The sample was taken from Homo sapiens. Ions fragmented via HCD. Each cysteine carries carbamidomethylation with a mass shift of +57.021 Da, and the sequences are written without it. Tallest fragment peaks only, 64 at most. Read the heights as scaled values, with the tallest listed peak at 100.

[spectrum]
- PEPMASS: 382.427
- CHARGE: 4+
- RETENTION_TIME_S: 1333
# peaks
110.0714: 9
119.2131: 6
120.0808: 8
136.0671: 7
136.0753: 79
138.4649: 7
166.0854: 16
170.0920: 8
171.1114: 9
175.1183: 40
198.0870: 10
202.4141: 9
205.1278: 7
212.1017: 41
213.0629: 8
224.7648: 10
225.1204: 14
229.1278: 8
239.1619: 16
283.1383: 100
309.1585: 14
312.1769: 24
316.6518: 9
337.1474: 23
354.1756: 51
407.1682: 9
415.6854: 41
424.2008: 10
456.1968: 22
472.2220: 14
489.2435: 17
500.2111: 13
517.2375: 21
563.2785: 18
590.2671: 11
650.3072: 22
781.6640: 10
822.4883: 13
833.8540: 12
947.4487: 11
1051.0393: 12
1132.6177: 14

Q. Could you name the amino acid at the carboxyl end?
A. The residue is arginine (R).

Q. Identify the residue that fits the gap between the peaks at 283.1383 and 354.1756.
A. For a gap of 71.0373, the match is alanine (A), with residue mass 71.0371.

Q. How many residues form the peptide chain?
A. It contains 13 residues.

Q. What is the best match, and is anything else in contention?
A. PNAAYVNM(ox)SNHHR
ID confidence: almost certain, 99%

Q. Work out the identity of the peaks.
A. 175.1183 y1; 312.1769 y2; 225.1204 y3 2+; 563.2785 y4; 650.3072 y5; 456.1968 y7 2+; 212.1017 b2; 283.1383 b3; 354.1756 b4; 517.2375 b5; 316.6518 y5-H2O 2+; 424.2008 y7-CH4SO 2+; 337.1474 b4-NH3; 500.2111 b5-NH3; 489.2435 a5; 110.0714 imm. H; 136.0753 imm. Y

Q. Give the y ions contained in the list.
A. y1, y2, y3, y4, y5 and y7.